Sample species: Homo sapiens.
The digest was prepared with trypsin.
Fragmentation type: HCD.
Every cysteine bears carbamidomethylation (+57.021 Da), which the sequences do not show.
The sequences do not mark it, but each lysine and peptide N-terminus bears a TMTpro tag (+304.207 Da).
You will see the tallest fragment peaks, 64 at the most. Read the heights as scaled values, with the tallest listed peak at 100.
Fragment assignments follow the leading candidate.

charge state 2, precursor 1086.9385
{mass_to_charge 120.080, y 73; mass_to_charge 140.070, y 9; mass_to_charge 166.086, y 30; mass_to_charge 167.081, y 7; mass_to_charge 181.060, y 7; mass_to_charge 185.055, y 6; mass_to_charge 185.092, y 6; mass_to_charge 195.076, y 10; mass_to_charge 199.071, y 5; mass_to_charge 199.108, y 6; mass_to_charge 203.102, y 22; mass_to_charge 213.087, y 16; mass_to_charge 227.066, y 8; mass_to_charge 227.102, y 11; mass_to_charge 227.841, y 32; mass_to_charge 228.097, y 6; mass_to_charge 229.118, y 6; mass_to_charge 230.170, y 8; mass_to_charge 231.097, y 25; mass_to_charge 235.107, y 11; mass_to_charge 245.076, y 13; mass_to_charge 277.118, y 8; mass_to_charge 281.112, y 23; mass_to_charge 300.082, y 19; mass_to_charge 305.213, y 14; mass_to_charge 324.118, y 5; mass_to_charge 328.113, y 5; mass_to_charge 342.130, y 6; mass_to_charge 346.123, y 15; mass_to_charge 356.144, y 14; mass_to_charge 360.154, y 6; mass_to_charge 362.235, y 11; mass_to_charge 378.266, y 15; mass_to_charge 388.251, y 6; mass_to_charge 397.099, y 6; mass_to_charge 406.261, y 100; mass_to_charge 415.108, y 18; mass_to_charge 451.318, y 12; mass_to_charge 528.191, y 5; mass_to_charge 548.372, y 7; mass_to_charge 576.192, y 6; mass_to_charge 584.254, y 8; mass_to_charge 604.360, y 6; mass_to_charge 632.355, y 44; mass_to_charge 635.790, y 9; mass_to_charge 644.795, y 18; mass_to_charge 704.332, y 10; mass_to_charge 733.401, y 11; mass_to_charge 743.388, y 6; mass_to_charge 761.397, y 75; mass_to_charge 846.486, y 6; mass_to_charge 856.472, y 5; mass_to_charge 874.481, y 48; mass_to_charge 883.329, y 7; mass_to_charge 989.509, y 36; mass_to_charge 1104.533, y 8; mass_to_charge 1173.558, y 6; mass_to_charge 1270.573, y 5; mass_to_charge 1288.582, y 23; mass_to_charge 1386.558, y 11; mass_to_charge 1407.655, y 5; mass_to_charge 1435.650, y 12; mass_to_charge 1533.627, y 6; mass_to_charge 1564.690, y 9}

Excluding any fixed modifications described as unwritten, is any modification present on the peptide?
Yes; phosphorylation on S8.

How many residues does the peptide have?
It has 15 residues.

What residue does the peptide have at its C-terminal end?
Phenylalanine (F).

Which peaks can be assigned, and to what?
120.08 imm. F, 166.09 y1, 199.11 int. PE-28, 203.10 int. ET-28, 213.09 int. ET-18, 227.07 int. ED-18, 227.10 int. PE, 229.12 int. LD, 231.10 int. ET, 245.08 int. ED, 277.12 int. FE, 281.11 y2, 305.21 intact tag, 328.11 int. TED-18, 346.12 int. TED, 356.14 int. PEE, 378.27 a1, 406.26 b1, 584.25 int. PEELD, 604.36 a3, 632.36 b3, 733.40 a4, 743.39 b4-18, 761.40 b4, 846.49 a5, 856.47 b5-18, 874.48 b5, 989.51 b6, 1104.53 b7, 1173.56 b8-98, 1288.58 b9-98, 1386.56 b9, 1435.65 b10-98, 1533.63 b10, 1564.69 b11-98

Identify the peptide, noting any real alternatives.
1) TPEELDDS(+79.97)DFETEDF (prob. 99%)

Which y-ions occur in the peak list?
y1 and y2.

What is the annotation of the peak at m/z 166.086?
The ion y1 accounts for m/z 166.086: the last residue (F), charge 1+.

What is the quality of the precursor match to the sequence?
Using the theoretical m/z of 1086.9389, one obtains an error of -0.4 ppm.